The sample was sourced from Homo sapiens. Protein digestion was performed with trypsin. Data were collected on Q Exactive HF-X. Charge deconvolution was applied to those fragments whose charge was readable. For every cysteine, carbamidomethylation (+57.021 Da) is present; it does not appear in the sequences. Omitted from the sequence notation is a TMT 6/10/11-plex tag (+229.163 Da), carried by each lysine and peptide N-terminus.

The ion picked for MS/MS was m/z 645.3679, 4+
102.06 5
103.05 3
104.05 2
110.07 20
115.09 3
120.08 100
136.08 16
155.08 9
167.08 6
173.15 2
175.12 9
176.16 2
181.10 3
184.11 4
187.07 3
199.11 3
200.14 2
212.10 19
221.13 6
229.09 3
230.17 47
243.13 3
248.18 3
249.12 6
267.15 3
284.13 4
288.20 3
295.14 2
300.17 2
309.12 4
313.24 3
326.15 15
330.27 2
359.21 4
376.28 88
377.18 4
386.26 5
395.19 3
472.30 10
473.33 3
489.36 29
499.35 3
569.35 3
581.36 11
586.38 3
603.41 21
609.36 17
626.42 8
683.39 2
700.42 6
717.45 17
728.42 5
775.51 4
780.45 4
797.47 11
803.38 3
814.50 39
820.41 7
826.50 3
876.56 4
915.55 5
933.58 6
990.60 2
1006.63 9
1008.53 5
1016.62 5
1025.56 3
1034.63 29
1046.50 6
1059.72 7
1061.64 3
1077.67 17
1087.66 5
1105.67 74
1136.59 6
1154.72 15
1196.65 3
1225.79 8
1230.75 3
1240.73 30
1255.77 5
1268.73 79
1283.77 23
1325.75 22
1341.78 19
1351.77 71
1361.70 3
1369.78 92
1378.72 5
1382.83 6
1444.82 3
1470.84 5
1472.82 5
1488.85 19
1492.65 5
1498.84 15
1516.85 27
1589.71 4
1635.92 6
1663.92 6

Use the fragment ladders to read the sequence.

A precursor at m/z 645.3679 with charge 4+ means a neutral mass of 2577.442 Da.

The y ladder begins at 19.018 (water plus a proton) and is read from the C-terminus:
y1 376.28: +357.26 = K(+229.16)
y2 489.36: +113.08 = L/I
y3 603.41: +114.05 = N
y4 717.45: +114.04 = N
y5 814.50: +97.05 = P
y6 915.55: +101.05 = T
The whole peptide (MH+) lies 1662.90 above the last y ion, matching a gap that this step does not resolve

With a proton (1.007) as the starting point, the b ladder from the N-terminus reads:
b(n) 775.51: +774.50 = a gap that this step does not resolve
b(n) 876.56: +101.05 = T
b(n) 933.58: +57.02 = G
b(n) 1034.63: +101.05 = T
b(n) 1105.67: +71.04 = A
b(n) 1268.73: +163.06 = Y
b(n) 1369.78: +101.05 = T
b(n) 1516.85: +147.07 = F
b(n) 1663.92: +147.07 = F

These steps get as far as <774.50>TGTAYTFFTPNNLK, leaving the gaps open. L = Leu or Ile.

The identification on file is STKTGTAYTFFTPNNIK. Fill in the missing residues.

774.50: [TMT6plex]-STK[TMT6plex], 774.501 by calculation
The whole peptide comes to 2577.441 Da, against 2577.442 measured.

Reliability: 99%
Peak assignments: 120.08 is imm. F, 136.08 is imm. Y, 181.10 is internal-TP-H2O, 184.11 is internal-PN-CO, 199.11 is internal-TP, 212.10 is internal-PN, 221.13 is internal-TF-CO, 229.09 is internal-NN, 230.17 is whole tag, 249.12 is internal-TF, 267.15 is internal-FF-CO, 295.14 is internal-FF, 326.15 is internal-PNN, 376.28 is y1, 489.36 is y2, 586.38 is y3-NH3, 603.41 is y3, 700.42 is y4-NH3, 717.45 is y4, 775.51 is b3, 797.47 is y5-NH3, 814.50 is y5, 876.56 is b4, 915.55 is y6, 933.58 is b5, 1006.63 is a6, 1016.62 is b6-H2O, 1034.63 is b6, 1077.67 is a7, 1087.66 is b7-H2O, 1105.67 is b7, 1240.73 is a8, 1268.73 is b8, 1341.78 is a9, 1351.77 is b9-H2O, 1369.78 is b9, 1488.85 is a10, 1498.84 is b10-H2O, 1516.85 is b10, 1635.92 is a11, 1663.92 is b11